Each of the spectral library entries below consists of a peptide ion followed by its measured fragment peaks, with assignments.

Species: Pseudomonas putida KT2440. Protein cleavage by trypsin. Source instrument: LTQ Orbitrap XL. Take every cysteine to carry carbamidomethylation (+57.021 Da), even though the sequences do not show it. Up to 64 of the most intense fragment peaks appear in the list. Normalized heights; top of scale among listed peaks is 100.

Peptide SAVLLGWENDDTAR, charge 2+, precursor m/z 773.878
136.075  2
159.076  9 [b2]
175.119  8 [y1]
213.123  7
235.119  47
258.144  66 [b3]
343.231  4 [a4]
347.202  2 [y3]
348.204  9
371.229  30 [b4]
691.297  8 [y6]
820.337  13 [y7]
974.521  13
1006.422  19 [y8]
1063.443  100 [y9]
1087.598  8
1176.528  33 [y10]
1200.686  22
1289.607  7 [y11]
1313.762  21
Probability: 0.99

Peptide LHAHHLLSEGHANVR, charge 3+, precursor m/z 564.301
166.061  16
209.103  18 [internal-HA]
223.155  18 [a2]
234.124  15
251.150  100 [b2]
298.659  41 [b5^2]
322.184  6 [b3]
341.167  45
341.200  7
355.197  14 [b6^2]
383.712  15
397.707  45
459.262  41 [y4]
478.757  81
526.605  45 [y14^3]
596.314  18 [b5]
616.823  28 [b11^2]
653.345  29 [y6]
685.359  17 [y12^2]
720.877  17 [y13^2]
721.380  25 [y13^2+i]
794.409  7
869.423  68 [y8]
982.504  42 [y9]
1095.594  16 [y10]
Probability: 0.99